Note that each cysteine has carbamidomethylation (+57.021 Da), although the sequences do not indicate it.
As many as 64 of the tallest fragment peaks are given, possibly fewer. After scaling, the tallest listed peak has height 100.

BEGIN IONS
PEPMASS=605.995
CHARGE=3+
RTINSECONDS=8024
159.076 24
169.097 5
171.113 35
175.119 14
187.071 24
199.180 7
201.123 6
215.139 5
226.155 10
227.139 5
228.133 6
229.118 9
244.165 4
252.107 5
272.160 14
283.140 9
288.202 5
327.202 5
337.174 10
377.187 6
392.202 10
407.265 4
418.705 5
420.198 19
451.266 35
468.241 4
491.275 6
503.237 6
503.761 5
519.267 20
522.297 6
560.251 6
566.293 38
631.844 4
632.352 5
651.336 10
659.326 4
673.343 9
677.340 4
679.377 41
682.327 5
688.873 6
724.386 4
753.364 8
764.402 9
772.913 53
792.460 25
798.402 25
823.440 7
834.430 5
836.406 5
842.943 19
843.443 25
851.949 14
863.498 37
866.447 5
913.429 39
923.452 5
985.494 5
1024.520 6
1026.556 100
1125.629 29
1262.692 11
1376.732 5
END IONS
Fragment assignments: 175.119 [y1], 288.202 [y2], 451.266 [y3], 566.293 [y4], 679.377 [y5], 792.460 [y6], 863.498 [y7], 1026.556 [y8], 1125.629 [y9], 1262.692 [y10], 631.844 [y10^2+], 1376.732 [y11], 688.873 [y11^2+], 724.386 [y12^2+], 772.913 [y13^2+], 823.440 [y14^2+], 851.949 [y15^2+], 171.113 [b2], 272.160 [b3], 1024.520 [b10], 764.402 [y13-NH3^2+], 842.943 [y15-H2O^2+], 843.443 [y15-NH3^2+], 673.343 [b7-H2O], 337.174 [b7-H2O^2+], 468.241 [b9-H2O^2+], 503.761 [b10-H2O^2+], 244.165 [a3], 159.076 [internal-GT], 169.097 [internal-PA], 201.123 [internal-LD-CO], 229.118 [internal-LD], 252.107 [internal-NH], 283.140 [internal-PAN], 420.198 [internal-PANH], 519.267 [internal-PANHV], 682.327 [internal-PANHVY], 632.352 [y10^2+ M+1]
Putative peptide: IGTPANHVYALLDYLR
Posterior probability: 99%
Next best: none
Modified residues: none | Molecular formula: C84H130N22O23 | Theoretical neutral mass: 1814.9679 Da | Bonds covered: 15 of 15 | Neutral mass: 1814.963 Da | Order not fixed by the main ion series: none
Likely also present: GELDFEDFIK, 2+, precursor 606.79. Ions: 187.071 [b2], 407.265 [y3], 651.336 [y5], 798.402 [y6], 913.429 [y7]

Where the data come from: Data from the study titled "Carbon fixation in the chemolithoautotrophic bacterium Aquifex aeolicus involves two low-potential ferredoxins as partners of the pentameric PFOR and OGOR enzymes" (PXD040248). The sample was prepared from Aquifex aeolicus. Conditions of this sample: strain: VF5; material: cells; medium: SME mineral medium with thiosulfate under H2/CO2; time: late exponential phase; extract: total protein extract (5% SDS), S-Trap digestion. The peptides result from digestion with trypsin. Acquisition details: instrument Q Exactive, fragmentation HCD.